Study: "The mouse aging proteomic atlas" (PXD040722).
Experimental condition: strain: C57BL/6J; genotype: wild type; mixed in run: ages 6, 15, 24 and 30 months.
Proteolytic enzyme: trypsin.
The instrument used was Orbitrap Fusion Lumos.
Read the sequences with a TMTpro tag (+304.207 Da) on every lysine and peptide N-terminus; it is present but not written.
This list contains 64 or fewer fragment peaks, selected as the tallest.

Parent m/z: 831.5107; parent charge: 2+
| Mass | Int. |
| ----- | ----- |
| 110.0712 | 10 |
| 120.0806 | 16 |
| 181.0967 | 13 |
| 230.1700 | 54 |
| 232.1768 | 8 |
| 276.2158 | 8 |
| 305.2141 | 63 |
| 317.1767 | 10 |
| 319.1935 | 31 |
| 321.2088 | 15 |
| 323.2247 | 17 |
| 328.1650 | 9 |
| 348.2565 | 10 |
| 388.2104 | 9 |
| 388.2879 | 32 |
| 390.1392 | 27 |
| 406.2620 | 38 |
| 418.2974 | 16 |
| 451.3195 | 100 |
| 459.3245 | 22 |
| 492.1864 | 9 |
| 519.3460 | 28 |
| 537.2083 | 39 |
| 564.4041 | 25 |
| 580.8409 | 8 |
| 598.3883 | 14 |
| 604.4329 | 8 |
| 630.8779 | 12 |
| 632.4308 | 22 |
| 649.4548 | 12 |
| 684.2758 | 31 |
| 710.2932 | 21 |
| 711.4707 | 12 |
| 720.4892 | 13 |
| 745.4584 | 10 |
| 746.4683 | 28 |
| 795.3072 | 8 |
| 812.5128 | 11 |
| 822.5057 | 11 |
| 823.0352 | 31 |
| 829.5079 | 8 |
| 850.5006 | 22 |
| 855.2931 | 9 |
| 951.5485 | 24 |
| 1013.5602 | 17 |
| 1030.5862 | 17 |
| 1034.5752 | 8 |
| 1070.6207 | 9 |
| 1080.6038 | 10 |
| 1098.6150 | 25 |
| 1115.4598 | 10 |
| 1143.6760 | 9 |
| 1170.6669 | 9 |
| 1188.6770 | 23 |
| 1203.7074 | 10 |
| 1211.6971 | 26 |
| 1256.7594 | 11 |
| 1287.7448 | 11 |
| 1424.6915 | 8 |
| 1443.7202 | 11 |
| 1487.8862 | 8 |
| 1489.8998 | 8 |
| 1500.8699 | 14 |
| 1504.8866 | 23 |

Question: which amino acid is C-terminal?
The residue is lysine (K).

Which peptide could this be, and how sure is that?
TLLW[Dioxidation]TFIK - high

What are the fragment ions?
mz,ion
120.0806,F immonium
305.2141,tag ion
406.2620,b1
451.3195,y1
519.3460,b2
564.4041,y2
604.4329,a3
632.4308,b3
711.4707,y3
812.5128,y4
822.5057,p-H2O(2+)
850.5006,b4
951.5485,b5
1013.5602,y5-NH3
1030.5862,y5
1070.6207,a6
1080.6038,b6-H2O
1098.6150,b6
1143.6760,y6
1211.6971,b7
1256.7594,y7

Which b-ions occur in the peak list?
b1, b2, b3, b4, b5, b6 and b7.

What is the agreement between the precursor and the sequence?
Calc. m/z 831.5097, error +1.2 ppm.

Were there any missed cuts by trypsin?
No missed sites.